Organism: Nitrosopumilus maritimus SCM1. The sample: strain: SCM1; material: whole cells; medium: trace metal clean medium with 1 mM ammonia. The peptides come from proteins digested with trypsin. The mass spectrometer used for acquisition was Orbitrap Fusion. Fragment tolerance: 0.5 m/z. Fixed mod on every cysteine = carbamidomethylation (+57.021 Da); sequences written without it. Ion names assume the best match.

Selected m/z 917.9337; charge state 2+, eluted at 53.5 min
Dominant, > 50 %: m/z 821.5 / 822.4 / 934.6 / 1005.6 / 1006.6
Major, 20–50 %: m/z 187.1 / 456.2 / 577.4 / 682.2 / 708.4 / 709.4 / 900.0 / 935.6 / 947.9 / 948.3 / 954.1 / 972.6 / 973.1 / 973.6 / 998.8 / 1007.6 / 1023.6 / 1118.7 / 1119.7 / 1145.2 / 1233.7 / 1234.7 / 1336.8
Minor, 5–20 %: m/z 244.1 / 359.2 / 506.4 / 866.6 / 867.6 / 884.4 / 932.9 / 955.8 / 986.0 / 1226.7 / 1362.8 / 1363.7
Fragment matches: b2+ = 187.1 | b3+ = 244.1 | b4+ = 359.2 | b5-NH3+ = 456.2 | y4+ = 506.4 | y5+ = 577.4 | y12++ = 682.2 | y6+ = 708.4 | y7+ = 821.5 | y7+ isotope = 822.4 | b9-NH3+ = 884.4 | y8+ = 934.6 | y8+ isotope = 935.6 | y9+ = 1005.6 | y9+ isotope = 1006.6 | y10+ = 1118.7 | y11+ = 1233.7 | y12+ = 1362.8 | y12+ isotope = 1363.7
Likeliest peptide: GEGDNEDLAILMADMIK (prob. 0.99)
Formula: C76H127N19O29S2 | Precursor error: +2.2 ppm | Matched intensity: 58% | Bonds covered: 12 of 16 | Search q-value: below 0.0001 | Protein match: Uncharacterized protein (Nmar_1074, A9A4J2) | Measured neutral mass: 1833.853 Da | Order taken from the database: G1-E2, D14-K17